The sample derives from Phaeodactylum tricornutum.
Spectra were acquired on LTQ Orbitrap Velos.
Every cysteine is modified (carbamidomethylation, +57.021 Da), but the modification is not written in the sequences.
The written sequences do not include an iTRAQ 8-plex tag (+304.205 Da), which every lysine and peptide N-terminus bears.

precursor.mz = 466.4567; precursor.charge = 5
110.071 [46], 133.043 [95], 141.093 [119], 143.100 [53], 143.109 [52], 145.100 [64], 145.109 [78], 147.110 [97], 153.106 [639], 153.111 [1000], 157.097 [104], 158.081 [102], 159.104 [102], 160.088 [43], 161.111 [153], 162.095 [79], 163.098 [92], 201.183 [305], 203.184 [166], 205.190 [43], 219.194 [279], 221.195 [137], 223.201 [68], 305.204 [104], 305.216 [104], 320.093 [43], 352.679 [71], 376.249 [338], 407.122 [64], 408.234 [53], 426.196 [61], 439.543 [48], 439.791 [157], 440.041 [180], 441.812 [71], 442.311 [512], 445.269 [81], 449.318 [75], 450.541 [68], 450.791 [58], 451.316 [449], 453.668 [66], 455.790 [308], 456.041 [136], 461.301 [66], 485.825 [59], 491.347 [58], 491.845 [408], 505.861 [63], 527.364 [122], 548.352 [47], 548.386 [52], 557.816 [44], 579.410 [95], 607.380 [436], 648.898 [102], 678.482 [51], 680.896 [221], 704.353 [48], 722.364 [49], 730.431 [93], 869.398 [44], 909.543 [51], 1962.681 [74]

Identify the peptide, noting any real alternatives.
1. ASSGDM[Oxidation]VM[Oxidation]CAVKK | firm, 99%

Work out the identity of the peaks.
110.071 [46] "?", 133.043 [95] "immonium C(cam)", 141.093 [119] "?", 143.100 [53] "?", 143.109 [52] "?", 145.100 [64] "?", 145.109 [78] "?", 147.110 [97] "?", 153.106 [639] "?", 153.111 [1000] "?", 157.097 [104] "?", 158.081 [102] "?", 159.104 [102] "?", 160.088 [43] "?", 161.111 [153] "?", 162.095 [79] "?", 163.098 [92] "?", 201.183 [305] "?", 203.184 [166] "?", 205.190 [43] "?", 219.194 [279] "?", 221.195 [137] "?", 223.201 [68] "?", 305.204 [104] "?", 305.216 [104] "tag ion", 320.093 [43] "int GDM[Oxidation]", 352.679 [71] "?", 376.249 [338] "b1", 407.122 [64] "int SGDM[Oxidation]", 408.234 [53] "?", 426.196 [61] "?", 439.543 [48] "?", 439.791 [157] "?", 440.041 [180] "?", 441.812 [71] "?", 442.311 [512] "y2++", 445.269 [81] "b2-H2O", 449.318 [75] "?", 450.541 [68] "?", 450.791 [58] "?", 451.316 [449] "y1", 453.668 [66] "?", 455.790 [308] "?", 456.041 [136] "?", 461.301 [66] "?", 485.825 [59] "?", 491.347 [58] "?", 491.845 [408] "y3++", 505.861 [63] "?", 527.364 [122] "y4++", 548.352 [47] "?", 548.386 [52] "?", 557.816 [44] "?", 579.410 [95] "?", 607.380 [436] "y5++", 648.898 [102] "y6-CH4SO++", 678.482 [51] "?", 680.896 [221] "y6++", 704.353 [48] "b5-H2O", 722.364 [49] "b5", 730.431 [93] "y7++", 869.398 [44] "b6", 909.543 [51] "?", 1962.681 [74] "?"

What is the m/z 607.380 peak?
Ion y5++ is the peak at m/z 607.380: the last 5 residues (CAVKK), charge 2+.

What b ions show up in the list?
b1, b5 and b6.

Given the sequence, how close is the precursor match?
The theoretical value, m/z 466.4556, yields a relative error of +2.4 ppm.